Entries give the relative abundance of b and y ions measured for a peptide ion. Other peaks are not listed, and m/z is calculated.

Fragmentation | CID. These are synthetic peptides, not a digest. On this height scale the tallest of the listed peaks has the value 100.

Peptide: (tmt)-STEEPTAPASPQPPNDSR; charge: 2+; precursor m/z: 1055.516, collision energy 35
317.202 1 b1
377.178 1 y3
418.250 5 b2
547.292 44 b3
583.283 1 y11++
588.274 3 y5
669.326 2 y13++
676.335 79 b4
685.326 59 y6
717.852 1 y14++
773.388 2 b5
782.374 1 y15++
813.385 2 y7
874.436 25 b6
910.438 48 y8
945.473 76 b7
997.470 17 y9
1042.525 2 b8
1068.507 3 y10
1113.562 19 b9
1165.560 100 y11
1200.595 32 b10
1236.597 19 y12
1297.647 1 b11
1337.644 8 y13
1425.706 51 b12
1434.697 99 y14
1522.759 2 b13
1563.740 19 y15
1692.782 9 y16
1793.830 8 y17
1848.881 34 b16
1935.913 9 b17

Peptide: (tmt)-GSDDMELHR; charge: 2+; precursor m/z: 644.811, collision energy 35
277.656 2 y4++
287.192 3 b1
312.178 4 y2
374.224 4 b2
425.262 34 y3
489.251 57 b3
554.305 3 y4
557.755 11 b8++
604.278 100 b4
685.345 78 y5
735.318 6 b5
800.372 41 y6
864.361 43 b6
915.399 2 y7
977.445 32 b7
1002.431 3 y8
1114.504 25 b8

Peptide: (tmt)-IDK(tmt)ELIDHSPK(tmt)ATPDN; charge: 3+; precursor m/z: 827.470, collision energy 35
343.254 1 b1
345.140 2 y3
458.281 11 b2
472.794 4 b4++
529.337 8 b5++
529.788 2 y8++
585.879 11 b6++
598.317 3 y9++
643.392 100 b7++
655.831 11 y10++
711.922 27 b8++
755.438 26 b9++
768.915 4 y12++
803.964 3 b10++
815.539 34 b3
833.436 1 y13++
944.582 3 b4
971.536 13 y7
982.593 2 b11++
1012.065 9 y14++
1018.111 3 b12++
1057.666 2 b5
1058.568 6 y8
1068.635 3 b13++
1069.578 3 y15++
1170.750 4 b6
1195.627 12 y9
1285.777 8 b7
1310.654 2 y10
1423.738 1 y11

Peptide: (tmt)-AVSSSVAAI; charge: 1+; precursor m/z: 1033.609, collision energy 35
301.207 3 b1
400.276 8 b2
487.308 6 b3
574.340 8 b4
634.341 1 y7
661.372 25 b5
733.409 6 y8
760.440 54 b6
831.477 81 b7
902.514 100 b8

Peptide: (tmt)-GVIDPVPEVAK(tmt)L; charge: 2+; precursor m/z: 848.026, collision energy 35
287.192 3 b1
386.260 15 b2
489.360 5 y2
499.344 6 b3
560.397 6 y3
598.858 4 y9++
614.371 86 b4
655.400 2 y10++
659.465 7 y4
704.934 8 y11++
711.424 6 b5
782.479 30 b11++
788.508 6 y5
810.492 23 b6
885.561 37 y6
984.629 3 y7
1036.588 5 b8
1081.682 100 y8
1135.656 8 b9
1196.709 10 y9
1206.693 1 b10
1309.793 8 y10